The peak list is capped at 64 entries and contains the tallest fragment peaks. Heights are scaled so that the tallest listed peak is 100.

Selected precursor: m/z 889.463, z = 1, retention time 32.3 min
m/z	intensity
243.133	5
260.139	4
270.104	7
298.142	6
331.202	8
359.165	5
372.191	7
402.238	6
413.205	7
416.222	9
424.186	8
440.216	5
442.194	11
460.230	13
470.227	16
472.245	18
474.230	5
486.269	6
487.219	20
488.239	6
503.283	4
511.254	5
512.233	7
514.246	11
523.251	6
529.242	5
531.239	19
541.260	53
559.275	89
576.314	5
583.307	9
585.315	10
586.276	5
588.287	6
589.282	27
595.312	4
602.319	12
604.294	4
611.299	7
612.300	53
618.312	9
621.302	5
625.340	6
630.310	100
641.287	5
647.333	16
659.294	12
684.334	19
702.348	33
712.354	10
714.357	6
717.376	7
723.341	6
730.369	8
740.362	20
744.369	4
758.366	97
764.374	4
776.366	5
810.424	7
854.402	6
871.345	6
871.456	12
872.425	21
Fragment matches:
331.20,y3
402.24,y4
503.28,y5
618.31,y6
717.38,y7
488.24,b5
559.28,b6
630.31,b7
758.37,b8
486.27,y5-NH3
470.23,b5-H2O
541.26,b6-H2O
612.30,b7-H2O
740.36,b8-H2O
602.32,a7
730.37,a8
871.46,precursor-H2O
872.43,precursor-NH3
372.19,internal-TAAQ
Plausible peptides:
1) TAVDTAAQI, 0.99
Modifications: none | Calculated mass: 888.4553 Da | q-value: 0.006 | Source protein: HLA class I histocompatibility antigen, alpha chain E (HLA-E, P13747) | Location: 155-163 | Protein's organism: Homo sapiens | Residues whose order the peaks leave open: T1-A2

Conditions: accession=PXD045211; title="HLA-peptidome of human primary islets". Taxonomy: Homo sapiens. Recorded for this sample: material: pancreatic islets; clinical group: non-diabetic donor; treatment: none (untreated); extract: HLA class I-bound peptides (W6/32 immunoprecipitation). Measurement was carried out with no protease digestion. Acquired on timsTOF SCP.